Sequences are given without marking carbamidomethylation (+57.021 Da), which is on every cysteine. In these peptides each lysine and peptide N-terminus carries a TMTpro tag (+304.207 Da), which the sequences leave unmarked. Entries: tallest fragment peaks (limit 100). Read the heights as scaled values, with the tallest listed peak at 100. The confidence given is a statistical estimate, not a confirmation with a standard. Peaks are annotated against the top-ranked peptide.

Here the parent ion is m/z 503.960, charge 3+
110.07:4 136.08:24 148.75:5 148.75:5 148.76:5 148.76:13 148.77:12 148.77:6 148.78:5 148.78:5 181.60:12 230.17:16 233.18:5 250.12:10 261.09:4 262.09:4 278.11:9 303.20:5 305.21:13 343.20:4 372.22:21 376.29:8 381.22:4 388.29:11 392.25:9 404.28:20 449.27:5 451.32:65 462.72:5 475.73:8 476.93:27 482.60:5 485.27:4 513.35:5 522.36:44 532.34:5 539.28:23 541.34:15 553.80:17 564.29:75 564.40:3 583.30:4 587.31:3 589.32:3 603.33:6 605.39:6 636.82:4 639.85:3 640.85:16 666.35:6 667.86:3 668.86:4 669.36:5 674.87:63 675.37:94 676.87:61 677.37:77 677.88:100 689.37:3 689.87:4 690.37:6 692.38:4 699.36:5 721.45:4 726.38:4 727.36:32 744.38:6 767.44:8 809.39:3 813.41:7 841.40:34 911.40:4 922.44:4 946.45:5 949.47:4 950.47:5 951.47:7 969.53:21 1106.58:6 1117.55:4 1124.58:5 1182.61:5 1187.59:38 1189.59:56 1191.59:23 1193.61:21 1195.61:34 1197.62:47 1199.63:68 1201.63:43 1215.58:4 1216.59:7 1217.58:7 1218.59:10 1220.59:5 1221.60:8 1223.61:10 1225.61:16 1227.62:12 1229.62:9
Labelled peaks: {"y1+ +K": 451.32, "y2+ +A": 522.36, "y4+ +AQ": 721.45, "y6+ +PE(+21.98)": 969.53, "y6++": 485.27, "y7+ +H": 1106.58, "y7++": 553.80, "b1+ +V": 404.28, "b2+ +H": 541.34, "a1+": 376.29, "a2+": 513.35, "immonium H": 110.07, "tag ion": 305.21}
Rank 1: VHPEAQAK plus a sodium ion in place of a proton (+21.982 Da), site not determined [40%]

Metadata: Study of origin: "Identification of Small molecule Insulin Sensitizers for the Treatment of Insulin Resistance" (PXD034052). This one is from Mus musculus. The sample: multiplex: pooled TMTpro-16plex channels of mixed experimental conditions. The peptides result from digestion with trypsin. Note that the data were acquired on Orbitrap Eclipse with HCD fragmentation.